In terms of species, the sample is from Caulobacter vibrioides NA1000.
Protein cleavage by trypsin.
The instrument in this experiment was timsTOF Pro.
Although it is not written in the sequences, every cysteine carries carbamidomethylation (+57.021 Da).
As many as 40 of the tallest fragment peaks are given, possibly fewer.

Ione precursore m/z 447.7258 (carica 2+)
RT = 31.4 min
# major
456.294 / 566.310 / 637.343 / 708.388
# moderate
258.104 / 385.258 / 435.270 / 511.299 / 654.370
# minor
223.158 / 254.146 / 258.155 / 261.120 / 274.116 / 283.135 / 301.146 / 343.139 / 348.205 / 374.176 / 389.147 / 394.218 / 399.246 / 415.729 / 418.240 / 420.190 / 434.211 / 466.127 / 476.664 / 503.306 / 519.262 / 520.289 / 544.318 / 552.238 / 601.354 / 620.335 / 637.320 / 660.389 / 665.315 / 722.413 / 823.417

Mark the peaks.
435.270 y3; 566.310 y4; 637.343 y5; 708.388 y6; 823.417 y7; 258.104 b3; 418.240 y3-NH3; 389.147 internal-DAAM

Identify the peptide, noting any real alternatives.
* ADAAMFLR - 99%

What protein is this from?
diguanylate cyclase (dgcA, A0A0H3CCZ8), residues 225 to 232.

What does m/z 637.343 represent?
m/z: 637.343 | Ion: y5 | Description: the last 5 residues (AMFLR), charge 1+